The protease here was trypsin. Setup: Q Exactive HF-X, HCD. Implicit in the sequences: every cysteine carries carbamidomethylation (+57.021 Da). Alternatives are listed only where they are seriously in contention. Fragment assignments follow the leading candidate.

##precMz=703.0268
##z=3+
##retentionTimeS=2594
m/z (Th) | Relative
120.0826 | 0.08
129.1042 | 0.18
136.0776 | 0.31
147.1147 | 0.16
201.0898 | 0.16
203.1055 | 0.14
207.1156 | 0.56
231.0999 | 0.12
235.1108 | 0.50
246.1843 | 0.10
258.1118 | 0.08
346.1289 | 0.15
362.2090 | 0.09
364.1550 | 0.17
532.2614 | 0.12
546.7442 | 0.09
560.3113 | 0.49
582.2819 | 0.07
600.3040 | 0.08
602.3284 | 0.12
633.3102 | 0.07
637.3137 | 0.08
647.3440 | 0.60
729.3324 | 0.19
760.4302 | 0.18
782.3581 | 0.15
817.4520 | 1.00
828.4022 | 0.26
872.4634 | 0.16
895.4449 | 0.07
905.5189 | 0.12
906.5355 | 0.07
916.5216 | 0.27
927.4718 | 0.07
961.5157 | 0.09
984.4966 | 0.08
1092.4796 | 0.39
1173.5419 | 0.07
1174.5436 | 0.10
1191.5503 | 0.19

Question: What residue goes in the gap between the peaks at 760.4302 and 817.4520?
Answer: The spacing of 57.0218 matches glycine (G), whose residue mass is 57.0215.

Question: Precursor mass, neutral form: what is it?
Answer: A neutral mass of 2106.059 Da follows from (m/z − 1.00728) × 3.

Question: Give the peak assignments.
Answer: [(147.1147, "y1 +K"), (362.2090, "y4 +GTG"), (560.3113, "y6 +PT"), (647.3440, "y7 +S"), (760.4302, "y8 +I"), (817.4520, "y9 +G"), (916.5216, "y10 +V"), (872.4634, "y18 2+"), (235.1108, "b2 +AY"), (364.1550, "b3 +E"), (1092.4796, "b10"), (546.7442, "b10 2+"), (1191.5503, "b11 +V"), (129.1042, "y1-H2O"), (1173.5419, "b11-H2O"), (207.1156, "a2"), (258.1118, "int(EGA)"), (136.0776, "Y immonium"), (1174.5436, "b11-H2O isotope")]

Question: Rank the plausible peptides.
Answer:
- AYEPMKEGADVVGISPTGTGK (prob. 99%)

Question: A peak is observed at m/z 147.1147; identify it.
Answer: The peak at m/z 147.1147 comes from y1, that is, the last residue (K), charge 1+.

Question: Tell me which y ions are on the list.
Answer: y1, y4, y6, y7, y8, y9, y10 and y18.

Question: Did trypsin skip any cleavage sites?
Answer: Yes, 1: after K6.

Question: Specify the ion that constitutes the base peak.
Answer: The ion y9 gives the peak at m/z 817.4520; it corresponds to the last 9 residues (GISPTGTGK), charge 1+.